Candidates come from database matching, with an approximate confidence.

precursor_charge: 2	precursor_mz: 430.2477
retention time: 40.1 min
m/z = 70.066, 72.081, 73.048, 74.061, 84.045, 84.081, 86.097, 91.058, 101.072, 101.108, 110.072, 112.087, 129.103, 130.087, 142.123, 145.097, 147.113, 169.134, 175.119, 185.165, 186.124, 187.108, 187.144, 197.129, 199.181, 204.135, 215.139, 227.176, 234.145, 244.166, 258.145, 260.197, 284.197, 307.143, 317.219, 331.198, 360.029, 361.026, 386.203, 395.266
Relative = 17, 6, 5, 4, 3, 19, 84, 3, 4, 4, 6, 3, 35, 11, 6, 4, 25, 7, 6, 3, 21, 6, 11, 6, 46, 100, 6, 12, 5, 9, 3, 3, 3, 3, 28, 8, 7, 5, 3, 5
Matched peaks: 147.11 is y1; 215.14 is b2; 129.10 is y1-H2O; 130.09 is y1-NH3; 258.15 is y2-NH3; 386.20 is y3-NH3; 197.13 is b2-H2O; 187.14 is a2; 74.06 is T immonium; 84.05 is E-H2O immonium; 84.08 is K-NH3 immonium; 86.10 is L/I immonium; 101.07 is Q immonium; 101.11 is K immonium
Assignment: LTIEQQK - 70%
Observed mass: 858.481 Da

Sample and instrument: The sample was sourced from Staphylococcus aureus. Experimental condition: strain: SA191REV (sequence type 239); material: cells; medium: LB. Protein digestion was performed with trypsin. The mass spectrometer used for acquisition was Q Exactive HF.